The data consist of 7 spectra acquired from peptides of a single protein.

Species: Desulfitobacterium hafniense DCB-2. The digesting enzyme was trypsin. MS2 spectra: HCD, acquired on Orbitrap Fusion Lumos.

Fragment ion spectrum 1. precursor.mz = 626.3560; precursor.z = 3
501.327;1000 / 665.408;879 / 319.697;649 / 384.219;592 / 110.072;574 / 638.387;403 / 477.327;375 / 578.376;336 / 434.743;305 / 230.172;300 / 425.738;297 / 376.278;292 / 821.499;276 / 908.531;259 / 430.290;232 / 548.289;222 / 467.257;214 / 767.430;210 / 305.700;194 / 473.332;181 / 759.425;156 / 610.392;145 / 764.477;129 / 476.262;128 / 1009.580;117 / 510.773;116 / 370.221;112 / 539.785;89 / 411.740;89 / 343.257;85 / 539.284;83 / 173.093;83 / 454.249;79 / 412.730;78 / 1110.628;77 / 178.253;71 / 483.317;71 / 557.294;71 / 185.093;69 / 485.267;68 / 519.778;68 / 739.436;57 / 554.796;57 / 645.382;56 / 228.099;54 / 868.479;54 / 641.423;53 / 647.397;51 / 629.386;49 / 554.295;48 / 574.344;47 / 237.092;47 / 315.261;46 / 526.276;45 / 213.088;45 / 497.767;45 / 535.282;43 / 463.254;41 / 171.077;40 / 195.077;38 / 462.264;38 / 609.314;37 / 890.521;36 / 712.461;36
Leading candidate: [TMT6plex]-ISAHETTSGVSTTK[TMT6plex], probability 99%
Peaks accounted for:
501.327	b3
665.408	y4
319.697	b4++
384.219	b5++
110.072	immonium H
638.387	b4
477.327	y2
578.376	y3
434.743	b6++
230.172	intact tag
425.738	b6-H2O++
376.278	y1
821.499	y6
908.531	y7
430.290	b2
548.289	b9-H2O++
767.430	b5
473.332	a3
610.392	a4
764.477	y5
476.262	b7-H2O++
1009.580	y8
343.257	b1
1110.628	y9
483.317	b3-H2O
557.294	b9++
485.267	b7++
519.778	b8-H2O++
739.436	a5
868.479	b6
647.397	y4-H2O
315.261	a1
890.521	y7-H2O

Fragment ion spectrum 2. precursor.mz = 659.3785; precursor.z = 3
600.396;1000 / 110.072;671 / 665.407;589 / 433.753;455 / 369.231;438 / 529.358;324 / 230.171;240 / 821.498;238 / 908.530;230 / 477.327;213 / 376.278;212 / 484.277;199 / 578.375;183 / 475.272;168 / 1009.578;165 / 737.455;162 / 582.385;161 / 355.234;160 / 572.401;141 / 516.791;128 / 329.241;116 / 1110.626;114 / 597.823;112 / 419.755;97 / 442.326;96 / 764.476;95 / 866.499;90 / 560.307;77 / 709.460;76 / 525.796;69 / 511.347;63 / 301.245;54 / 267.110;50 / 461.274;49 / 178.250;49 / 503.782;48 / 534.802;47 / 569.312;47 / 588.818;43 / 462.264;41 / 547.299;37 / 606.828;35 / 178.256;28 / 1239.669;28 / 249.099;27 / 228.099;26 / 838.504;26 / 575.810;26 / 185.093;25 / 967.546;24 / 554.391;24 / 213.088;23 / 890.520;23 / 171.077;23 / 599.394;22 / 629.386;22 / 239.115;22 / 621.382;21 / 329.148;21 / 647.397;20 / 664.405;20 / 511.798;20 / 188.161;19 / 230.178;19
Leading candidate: [TMT6plex]-VISAHETTSGVSTTK[TMT6plex], probability 99%
Peaks accounted for:
600.396	b4
110.072	immonium H
665.407	y4
433.753	b6++
369.231	b5++
529.358	b3
230.171	intact tag
821.498	y6
908.530	y7
477.327	y2
376.278	y1
484.277	b7++
578.375	y3
475.272	b7-H2O++
1009.578	y8
737.455	b5
582.385	b4-H2O
572.401	a4
329.241	b1
1110.626	y9
597.823	b10-H2O++
442.326	b2
764.476	y5
866.499	b6
709.460	a5
525.796	b8-H2O++
511.347	b3-H2O
301.245	a1
267.110	HE internal
534.802	b8++
569.312	b9-H2O++
547.299	y9-NH3++
606.828	b10++
1239.669	y10
249.099	HE-H2O internal
838.504	a6
967.546	b7
890.520	y7-H2O
239.115	HE-CO internal
647.397	y4-H2O

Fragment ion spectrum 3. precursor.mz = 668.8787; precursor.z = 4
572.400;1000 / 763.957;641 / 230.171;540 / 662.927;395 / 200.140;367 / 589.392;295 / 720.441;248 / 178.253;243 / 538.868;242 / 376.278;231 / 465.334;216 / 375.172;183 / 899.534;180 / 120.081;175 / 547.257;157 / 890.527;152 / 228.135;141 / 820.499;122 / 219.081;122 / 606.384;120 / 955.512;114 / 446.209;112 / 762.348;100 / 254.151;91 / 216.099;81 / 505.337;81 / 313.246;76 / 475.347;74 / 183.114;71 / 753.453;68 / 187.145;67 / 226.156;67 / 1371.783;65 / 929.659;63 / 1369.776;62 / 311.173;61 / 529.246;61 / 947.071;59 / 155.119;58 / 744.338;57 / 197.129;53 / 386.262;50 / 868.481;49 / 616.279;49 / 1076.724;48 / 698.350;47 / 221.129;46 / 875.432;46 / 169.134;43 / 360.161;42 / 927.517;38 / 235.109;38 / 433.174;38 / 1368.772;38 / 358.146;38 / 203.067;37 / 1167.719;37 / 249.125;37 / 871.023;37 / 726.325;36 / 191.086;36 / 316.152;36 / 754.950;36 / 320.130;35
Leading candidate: NLM[Oxidation]ATSQIGTLSDFTFK[TMT6plex]PVK[TMT6plex], probability 99%
Peaks accounted for:
572.400	y3
763.957	y9++
230.171	intact tag
662.927	y7++
200.140	a2
589.392	y6++
720.441	y8++
538.868	y5++
376.278	y1
465.334	y4++
375.172	b3
899.534	y12++
120.081	immonium F
547.257	b5
890.527	y12-H2O++
228.135	b2
820.499	y10++
219.081	M[Oxidation]A internal
606.384	TFK[TMT6plex] internal
446.209	b4
762.348	b7
216.099	SQ internal
505.337	FK[TMT6plex] internal
475.347	y2
753.453	FTFK[TMT6plex] internal
929.659	y4
311.173	b3-CH4SO
529.246	b5-H2O
947.071	y13-H2O++
744.338	b7-H2O
197.129	PV internal
616.279	b6-H2O
1076.724	y5
698.350	b7-CH4SO
221.129	FT-CO internal
875.432	b8
169.134	PV-CO internal
358.146	b3-NH3
203.067	SD internal
249.125	FT internal
871.023	y11++
191.086	M[Oxidation]A-CO internal
316.152	LSD internal
754.950	y9-H2O++
320.130	M[Oxidation]AT internal

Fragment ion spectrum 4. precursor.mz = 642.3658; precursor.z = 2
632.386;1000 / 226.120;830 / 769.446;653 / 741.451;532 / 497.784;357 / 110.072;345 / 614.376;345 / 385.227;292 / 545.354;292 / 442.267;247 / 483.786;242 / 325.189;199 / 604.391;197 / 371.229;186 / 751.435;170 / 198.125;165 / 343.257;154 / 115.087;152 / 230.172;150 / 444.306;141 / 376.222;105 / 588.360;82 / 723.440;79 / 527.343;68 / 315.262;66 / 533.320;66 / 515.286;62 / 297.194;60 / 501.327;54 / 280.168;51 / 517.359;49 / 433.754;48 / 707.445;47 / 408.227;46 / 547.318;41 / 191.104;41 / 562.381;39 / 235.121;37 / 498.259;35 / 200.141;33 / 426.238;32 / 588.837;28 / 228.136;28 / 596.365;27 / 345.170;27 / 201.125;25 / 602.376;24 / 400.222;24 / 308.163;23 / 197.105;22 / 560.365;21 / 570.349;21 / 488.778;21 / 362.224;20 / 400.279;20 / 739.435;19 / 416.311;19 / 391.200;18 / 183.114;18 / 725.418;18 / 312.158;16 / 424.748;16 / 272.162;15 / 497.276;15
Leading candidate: [TMT6plex]-LTTSHPQVTA, probability 99%
Peaks accounted for:
632.386	b4
226.120	PQ internal
769.446	b5
741.451	a5
497.784	b7++
110.072	immonium H
614.376	b4-H2O
385.227	b5++
545.354	b3
325.189	PQV internal
604.391	a4
751.435	b5-H2O
198.125	PQ-CO internal
343.257	b1
230.172	intact tag
444.306	b2
376.222	b5-H2O++
527.343	b3-H2O
315.262	a1
515.286	y5
517.359	a3
433.754	b6++
547.318	b8++
191.104	y2
235.121	HP internal
498.259	y5-NH3
200.141	QV-CO internal
426.238	PQVT internal
588.837	b9-H2O++
228.136	QV internal
201.125	VT internal
400.222	y4-H2O
488.778	b7-H2O++
416.311	a2
183.114	VT-H2O internal
424.748	b6-H2O++
272.162	y3-H2O
497.276	y5-H2O

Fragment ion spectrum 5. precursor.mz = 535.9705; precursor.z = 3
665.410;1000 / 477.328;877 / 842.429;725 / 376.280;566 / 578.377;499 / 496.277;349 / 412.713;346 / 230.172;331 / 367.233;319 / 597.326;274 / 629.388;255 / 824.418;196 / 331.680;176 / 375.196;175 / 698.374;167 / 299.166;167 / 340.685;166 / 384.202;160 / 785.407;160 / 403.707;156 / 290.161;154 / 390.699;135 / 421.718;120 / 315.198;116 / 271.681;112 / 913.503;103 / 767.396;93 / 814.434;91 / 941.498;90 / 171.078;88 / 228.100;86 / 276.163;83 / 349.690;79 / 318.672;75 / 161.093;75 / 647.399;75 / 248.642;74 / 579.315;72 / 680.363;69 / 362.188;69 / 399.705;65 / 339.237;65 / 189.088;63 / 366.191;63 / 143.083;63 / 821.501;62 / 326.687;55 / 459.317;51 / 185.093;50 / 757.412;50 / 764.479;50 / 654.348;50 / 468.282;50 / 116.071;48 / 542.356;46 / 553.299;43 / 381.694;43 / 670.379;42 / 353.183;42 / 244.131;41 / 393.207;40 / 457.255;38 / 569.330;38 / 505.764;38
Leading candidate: [TMT6plex]-HETTSGVSTTK[TMT6plex], probability 99%
Peaks accounted for:
665.410	y4
477.328	y2
842.429	b6
376.280	y1
578.377	y3
496.277	b2
412.713	b6-H2O++
230.172	intact tag
367.233	b1
597.326	b3
824.418	b6-H2O
698.374	b4
299.166	b3++
340.685	b4-H2O++
384.202	b5-H2O++
785.407	b5
290.161	b3-H2O++
421.718	b6++
913.503	a7
767.396	b5-H2O
814.434	a6
941.498	b7
171.078	TS-H2O internal
349.690	b4++
161.093	TS-CO internal
647.399	y4-H2O
248.642	b2++
579.315	b3-H2O
680.363	b4-H2O
339.237	a1
189.088	TS internal
821.501	y6
459.317	y2-H2O
757.412	a5
764.479	y5
468.282	a2
670.379	a4
244.131	SGV internal
393.207	b5++
569.330	a3
505.764	b8-H2O++

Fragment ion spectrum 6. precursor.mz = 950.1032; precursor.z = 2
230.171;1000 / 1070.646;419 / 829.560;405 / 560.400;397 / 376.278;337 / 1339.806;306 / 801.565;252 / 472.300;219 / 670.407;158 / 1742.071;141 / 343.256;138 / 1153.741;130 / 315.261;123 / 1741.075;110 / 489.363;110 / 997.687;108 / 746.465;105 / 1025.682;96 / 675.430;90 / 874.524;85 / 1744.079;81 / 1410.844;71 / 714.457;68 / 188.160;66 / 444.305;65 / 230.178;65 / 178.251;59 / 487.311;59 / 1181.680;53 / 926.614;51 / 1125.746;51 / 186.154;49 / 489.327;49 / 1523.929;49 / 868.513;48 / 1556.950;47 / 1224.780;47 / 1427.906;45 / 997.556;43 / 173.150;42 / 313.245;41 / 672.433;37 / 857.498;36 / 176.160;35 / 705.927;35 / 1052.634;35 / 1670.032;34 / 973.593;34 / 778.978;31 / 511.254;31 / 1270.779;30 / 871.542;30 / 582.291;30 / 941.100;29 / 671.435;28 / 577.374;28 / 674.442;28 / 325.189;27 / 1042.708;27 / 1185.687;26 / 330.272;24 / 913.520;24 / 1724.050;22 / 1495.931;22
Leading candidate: [TMT6plex]-IQ[Deamidated]K[TMT6plex]PVQADALK[TMT6plex], probability 99%
Peaks accounted for:
230.171	intact tag
1070.646	y8
829.560	b3
560.400	y3
376.278	y1
1339.806	b8
801.565	a3
472.300	b2
670.407	b8++
343.256	b1
1153.741	b6
315.261	a1
489.363	y2
997.687	a5
746.465	y5
1025.682	b5
675.430	y4
874.524	y6
1410.844	b9
714.457	y9++
444.305	a2
487.311	Q[Deamidated]K[TMT6plex] internal
926.614	b4
1125.746	a6
1523.929	b10
1556.950	y10
1224.780	b7
1427.906	y9
857.498	y6-NH3
705.927	b9++
1052.634	y8-H2O
973.593	y7
778.978	y10++
511.254	PVQAD internal
582.291	PVQADA internal
941.100	prec-H2O++
577.374	b6++
325.189	PVQ internal
1495.931	a10

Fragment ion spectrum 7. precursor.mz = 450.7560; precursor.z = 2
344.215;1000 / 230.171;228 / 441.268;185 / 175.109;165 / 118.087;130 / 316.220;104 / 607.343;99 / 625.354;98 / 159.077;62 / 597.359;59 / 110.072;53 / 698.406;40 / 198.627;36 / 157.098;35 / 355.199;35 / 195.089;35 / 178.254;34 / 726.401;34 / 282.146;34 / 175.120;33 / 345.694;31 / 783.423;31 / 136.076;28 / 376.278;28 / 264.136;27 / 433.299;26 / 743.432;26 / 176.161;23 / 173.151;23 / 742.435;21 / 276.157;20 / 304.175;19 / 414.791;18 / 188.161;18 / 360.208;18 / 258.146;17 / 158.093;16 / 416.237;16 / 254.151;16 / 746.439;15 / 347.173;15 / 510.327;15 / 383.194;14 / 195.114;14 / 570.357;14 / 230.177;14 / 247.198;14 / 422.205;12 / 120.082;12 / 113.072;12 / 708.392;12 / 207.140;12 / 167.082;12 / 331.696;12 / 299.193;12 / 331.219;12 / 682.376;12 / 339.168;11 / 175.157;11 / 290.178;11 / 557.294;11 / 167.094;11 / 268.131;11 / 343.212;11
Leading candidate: [TMT6plex]-NPPSTGV, probability 90%
Peaks accounted for:
344.215	b1
230.171	intact tag
441.268	b2
175.109	y2
118.087	y1
316.220	a1
607.343	b4-H2O
625.354	b4
159.077	TG internal
597.359	a4
698.406	a5
157.098	y2-H2O
726.401	b5
282.146	PPS internal
783.423	b6
264.136	PPS-H2O internal
276.157	y3
258.146	y3-H2O
510.327	a3
383.194	PPST internal
195.114	PP internal
708.392	b5-H2O
557.294	y6

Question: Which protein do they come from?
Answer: Putative cell wall binding repeat 2-containing protein (Dhaf_4483, B8FWI6).

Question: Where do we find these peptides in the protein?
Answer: NPPSTGV (303-309), VISAHETTSGVSTTK (479-493), ISAHETTSGVSTTK (480-493), HETTSGVSTTK (483-493), NLMATSQIGTLSDFTFKPVK (494-513), LTTSHPQVTA (564-573), IQKPVQADALK (722-732).

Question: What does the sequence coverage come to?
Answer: covered=63; length=1135 residues; coverage=6%